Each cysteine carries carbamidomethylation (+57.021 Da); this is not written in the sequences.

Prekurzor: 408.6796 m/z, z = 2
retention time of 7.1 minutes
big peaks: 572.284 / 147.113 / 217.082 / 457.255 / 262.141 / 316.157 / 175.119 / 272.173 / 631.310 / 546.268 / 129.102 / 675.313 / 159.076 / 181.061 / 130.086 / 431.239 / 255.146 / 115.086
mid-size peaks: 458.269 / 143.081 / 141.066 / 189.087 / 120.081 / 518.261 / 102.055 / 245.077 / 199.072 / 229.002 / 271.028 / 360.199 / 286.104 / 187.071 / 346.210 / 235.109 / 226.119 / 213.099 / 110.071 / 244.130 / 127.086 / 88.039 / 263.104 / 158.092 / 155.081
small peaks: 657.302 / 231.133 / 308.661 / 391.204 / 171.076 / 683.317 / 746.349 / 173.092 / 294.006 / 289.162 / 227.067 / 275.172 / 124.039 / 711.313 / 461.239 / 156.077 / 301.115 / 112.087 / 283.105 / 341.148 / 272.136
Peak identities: 175.119 is y1 +R; 272.173 is y2 +P; 457.255 is y4 +GQ; 572.284 is y5 +D; 245.077 is b2 +DE; 158.092 is y1-17; 255.146 is y2-17; 683.317 is y6-18; 227.067 is b2-18; 88.039 is a1; 217.082 is a2; 301.115 is int. DGQ; 102.055 is Imm-E; 112.087 is Imm-R-17
Candidate sequences:
1) DEDGQPR [fairly high]
Modifications: none | Molecular formula: C31H49N11O15 | Explained intensity: 31% | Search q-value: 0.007 | From protein: Laminin subunit beta-2 (LAMB2, P55268) | Protein's organism: Homo sapiens | Measured neutral mass: 815.345 Da | Order taken from the database: D1-E2, G4-Q5

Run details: Organism of origin: Homo sapiens. Conditions of this sample: material: decellularized lung tissue. Protein cleavage by trypsin. The instrument was Orbitrap Fusion Lumos, and the fragmentation method was HCD.